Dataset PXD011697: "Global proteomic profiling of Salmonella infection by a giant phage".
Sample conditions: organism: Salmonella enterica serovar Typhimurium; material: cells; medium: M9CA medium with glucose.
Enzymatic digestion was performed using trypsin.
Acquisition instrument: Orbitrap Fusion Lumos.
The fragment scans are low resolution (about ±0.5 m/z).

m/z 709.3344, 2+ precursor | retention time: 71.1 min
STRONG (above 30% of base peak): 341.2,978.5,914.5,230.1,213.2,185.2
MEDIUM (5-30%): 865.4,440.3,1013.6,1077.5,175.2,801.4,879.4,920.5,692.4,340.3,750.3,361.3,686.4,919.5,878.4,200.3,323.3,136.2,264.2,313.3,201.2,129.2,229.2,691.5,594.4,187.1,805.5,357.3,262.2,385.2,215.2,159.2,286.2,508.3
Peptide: [+26.0157]-DAQVLDELM[+15.9949]GER
ID confidence: probable
Mods: an acetaldehyde adduct on the N-terminus and oxidation on M9
Theoretical neutral mass: 1416.6555 Da
Mass error: -0.9 ppm
Matched intensity: 52%
Neutral mass: 1416.654 Da
Order taken from the database: D1-A2, E7-L8, G10-E11
Peak labels: b3 341.2, y8 978.5, b2 213.2, a2 185.2, y7 865.4, b4 440.3, y9 1077.5, y1 175.2, y6 750.3, y3 361.3, b3-H2O 323.3, a3 313.3, y10-H2O^2 594.4, y2-H2O 286.2, y4 508.3